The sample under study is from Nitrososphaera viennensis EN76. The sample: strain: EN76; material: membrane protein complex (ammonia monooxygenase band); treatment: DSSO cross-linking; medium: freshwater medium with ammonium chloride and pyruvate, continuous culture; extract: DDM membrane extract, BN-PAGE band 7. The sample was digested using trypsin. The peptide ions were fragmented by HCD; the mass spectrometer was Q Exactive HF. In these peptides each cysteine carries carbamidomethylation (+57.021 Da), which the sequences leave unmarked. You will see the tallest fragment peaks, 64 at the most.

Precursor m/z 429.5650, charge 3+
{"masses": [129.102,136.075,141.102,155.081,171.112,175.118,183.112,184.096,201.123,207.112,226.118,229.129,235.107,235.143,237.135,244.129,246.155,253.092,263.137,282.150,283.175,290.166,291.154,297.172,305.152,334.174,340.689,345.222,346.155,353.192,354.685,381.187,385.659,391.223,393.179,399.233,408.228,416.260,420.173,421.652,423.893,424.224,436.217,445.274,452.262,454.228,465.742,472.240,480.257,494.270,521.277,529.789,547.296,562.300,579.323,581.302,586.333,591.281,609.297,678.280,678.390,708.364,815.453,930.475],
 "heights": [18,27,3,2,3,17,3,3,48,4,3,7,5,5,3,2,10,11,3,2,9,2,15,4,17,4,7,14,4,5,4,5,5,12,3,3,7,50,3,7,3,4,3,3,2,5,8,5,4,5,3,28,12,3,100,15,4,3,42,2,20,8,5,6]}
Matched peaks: 175.118 (y1); 246.155 (y2); 345.222 (y3); 416.260 (y4); 579.323 (y5); 290.166 (y5²⁺); 678.390 (y6); 815.453 (y7); 408.228 (y7²⁺); 930.475 (y8); 465.742 (y8²⁺); 529.789 (y9²⁺); 586.333 (y10²⁺); 391.223 (y10³⁺); 472.240 (b4); 609.297 (b5); 305.152 (b5²⁺); 708.364 (b6); 354.685 (b6²⁺); 436.217 (b7²⁺); 229.129 (y2-NH3); 399.233 (y4-NH3); 562.300 (y5-NH3); 454.228 (b4-H2O); 591.281 (b5-H2O); 201.123 (a2); 581.302 (a5); 423.893 (p-NH3³⁺); 171.112 (internal AV); 207.112 (internal YA-CO); 235.107 (internal YA); 235.143 (internal VY-CO); 237.135 (internal HV); 244.129 (internal KD); 253.092 (internal DH); 263.137 (internal VY); 334.174 (internal VYA); 381.187 (internal KDH); 480.257 (internal KDHV); 494.270 (internal LKDH); 136.075 (immonium Y); 424.224 (p-NH3³⁺ 13C)
Suggested sequence: DLKDHVYAVAR (confidence 99%)
Modifications: none; Elemental formula: C57H91N17O17; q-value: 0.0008; Protein's organism: Nitrososphaera viennensis; Residues the ladder does not order: none